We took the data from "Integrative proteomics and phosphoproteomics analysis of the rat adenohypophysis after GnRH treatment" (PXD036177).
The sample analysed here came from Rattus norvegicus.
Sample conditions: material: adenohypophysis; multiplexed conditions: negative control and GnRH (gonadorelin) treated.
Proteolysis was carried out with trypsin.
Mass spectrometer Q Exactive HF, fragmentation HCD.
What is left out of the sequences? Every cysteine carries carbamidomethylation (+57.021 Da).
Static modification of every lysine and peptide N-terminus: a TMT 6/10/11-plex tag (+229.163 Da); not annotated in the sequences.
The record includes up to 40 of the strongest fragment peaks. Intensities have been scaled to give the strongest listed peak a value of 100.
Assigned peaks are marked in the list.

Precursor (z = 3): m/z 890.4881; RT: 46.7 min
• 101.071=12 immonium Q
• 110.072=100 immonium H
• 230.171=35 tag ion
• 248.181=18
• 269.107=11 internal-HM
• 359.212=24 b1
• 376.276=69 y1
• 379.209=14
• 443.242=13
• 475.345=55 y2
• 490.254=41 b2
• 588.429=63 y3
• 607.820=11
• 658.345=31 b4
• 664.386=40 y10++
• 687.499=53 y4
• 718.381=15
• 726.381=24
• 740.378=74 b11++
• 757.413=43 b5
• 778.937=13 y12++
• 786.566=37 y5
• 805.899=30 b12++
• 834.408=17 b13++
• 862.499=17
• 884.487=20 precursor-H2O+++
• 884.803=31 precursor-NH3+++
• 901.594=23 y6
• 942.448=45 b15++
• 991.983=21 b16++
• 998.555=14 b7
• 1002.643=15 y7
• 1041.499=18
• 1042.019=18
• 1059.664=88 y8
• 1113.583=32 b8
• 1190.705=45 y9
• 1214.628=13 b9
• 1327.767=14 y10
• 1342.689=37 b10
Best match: EMPAVQLDTQHMGTDVVIVK, very high, 99%
Calculated mass: 2668.4334 Da
Error: +3.4 ppm
Matched intensity: 89%
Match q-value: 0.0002
Protein: SPRY domain-containing protein 7 (Spryd7, Q5M7T2)
Position in protein: 24-43
Precursor neutral mass: 2668.442 Da
Order not fixed by the main ion series: P3-A4, Q6-L7